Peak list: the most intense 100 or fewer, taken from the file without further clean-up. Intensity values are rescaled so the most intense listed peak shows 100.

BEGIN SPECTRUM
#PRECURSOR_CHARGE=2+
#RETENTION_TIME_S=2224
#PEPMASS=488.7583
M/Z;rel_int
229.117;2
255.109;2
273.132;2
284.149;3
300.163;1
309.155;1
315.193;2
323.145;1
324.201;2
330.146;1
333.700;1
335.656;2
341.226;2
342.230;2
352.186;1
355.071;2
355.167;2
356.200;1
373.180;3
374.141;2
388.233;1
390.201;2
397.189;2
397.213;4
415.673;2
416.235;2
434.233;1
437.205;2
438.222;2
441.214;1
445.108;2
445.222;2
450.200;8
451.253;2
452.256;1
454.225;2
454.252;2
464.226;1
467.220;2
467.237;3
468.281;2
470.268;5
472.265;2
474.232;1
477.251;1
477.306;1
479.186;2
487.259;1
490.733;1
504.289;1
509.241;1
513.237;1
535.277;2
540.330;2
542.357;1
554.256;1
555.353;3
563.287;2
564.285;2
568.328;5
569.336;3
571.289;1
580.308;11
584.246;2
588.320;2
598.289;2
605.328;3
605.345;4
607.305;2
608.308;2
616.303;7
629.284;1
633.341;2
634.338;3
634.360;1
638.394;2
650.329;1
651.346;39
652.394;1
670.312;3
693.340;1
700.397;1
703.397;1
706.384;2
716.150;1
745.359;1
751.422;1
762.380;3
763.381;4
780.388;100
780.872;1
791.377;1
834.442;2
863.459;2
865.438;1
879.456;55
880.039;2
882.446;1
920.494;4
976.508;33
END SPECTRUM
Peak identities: y3 +RYE at 467.220; y4 +L at 580.308; y5 +A at 651.346; y6 +E at 780.388; y7 +V at 879.456; b6++ at 333.700; y3-NH3 at 450.200; y4-NH3 at 563.287; y5-H2O at 633.341; y6-H2O at 762.380; parent at 976.508; internal-VE at 229.117; internal-ALRY at 504.289
Proposed sequence: PVEALRYE
Probability: 0.99
Alternatives: none
Calculated mass: 975.5025 Da
Explained intensity: 60%
Organism: Caulobacter vibrioides
Neutral mass: 975.502 Da
Peptide ends: one end was not made by the enzyme

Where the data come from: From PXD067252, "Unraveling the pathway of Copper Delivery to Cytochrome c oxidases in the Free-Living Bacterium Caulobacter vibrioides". organism=Caulobacter vibrioides NA1000. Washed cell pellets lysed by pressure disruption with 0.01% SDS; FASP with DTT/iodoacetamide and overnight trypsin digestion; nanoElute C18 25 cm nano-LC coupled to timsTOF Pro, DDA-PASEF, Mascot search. Conditions of this sample: strain: NA1000; material: whole cells. The sample was digested using trypsin. Mass spectrometer: timsTOF Pro.